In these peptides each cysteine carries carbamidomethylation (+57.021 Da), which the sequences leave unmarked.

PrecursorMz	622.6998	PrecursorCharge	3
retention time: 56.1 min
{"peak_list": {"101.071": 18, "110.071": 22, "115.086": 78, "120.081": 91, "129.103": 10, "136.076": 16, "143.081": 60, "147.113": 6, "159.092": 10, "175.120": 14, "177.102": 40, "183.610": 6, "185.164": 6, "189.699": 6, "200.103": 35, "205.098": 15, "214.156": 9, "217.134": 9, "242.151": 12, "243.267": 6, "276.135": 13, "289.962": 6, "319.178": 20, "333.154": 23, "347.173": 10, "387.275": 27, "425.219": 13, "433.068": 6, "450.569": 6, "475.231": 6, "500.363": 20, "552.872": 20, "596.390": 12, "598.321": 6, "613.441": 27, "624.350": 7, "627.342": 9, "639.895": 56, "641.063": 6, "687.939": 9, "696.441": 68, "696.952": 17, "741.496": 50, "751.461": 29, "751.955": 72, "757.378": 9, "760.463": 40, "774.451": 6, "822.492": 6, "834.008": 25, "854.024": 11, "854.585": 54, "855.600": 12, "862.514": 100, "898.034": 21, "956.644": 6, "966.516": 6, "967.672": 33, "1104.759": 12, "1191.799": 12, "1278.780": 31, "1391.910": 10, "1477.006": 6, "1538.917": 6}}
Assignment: AAGFQLSSHLLQLIVLR
Conf.: confident, 99%
Also possible: nothing close
Modified residues: none; Elemental formula: C86H144N24O22; Monoisotopic mass: 1865.0887 Da; Source protein: Calpain-9 (CAPN9, O14815)
Fragment matches:
ion	m/z
y1	175.120
y3	387.275
y4	500.363
y5	613.441
y6	741.496
y7	854.585
y8	967.672
y9^2	552.872
y10^2	596.390
y11	1278.780
y11^2	639.895
y12^2	696.441
y13^2	760.463
y14^2	834.008
y15^2	862.514
y16^2	898.034
b2	143.081
b3	200.103
b4	347.173
b5	475.231
b12^2	627.342
y12-NH3^2	687.939
y13-H2O^2	751.461
y13-NH3^2	751.955
a2	115.086
a4	319.178
int GF-CO	177.102
int GF	205.098
int QL-CO	214.156
int QL	242.151
int FQ	276.135
int GFQ	333.154
int LSSH	425.219
Q immonium	101.071
H immonium	110.071
F immonium	120.081

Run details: Sample from Homo sapiens. Proteins were cut into peptides with trypsin. Fragmentation mode: HCD.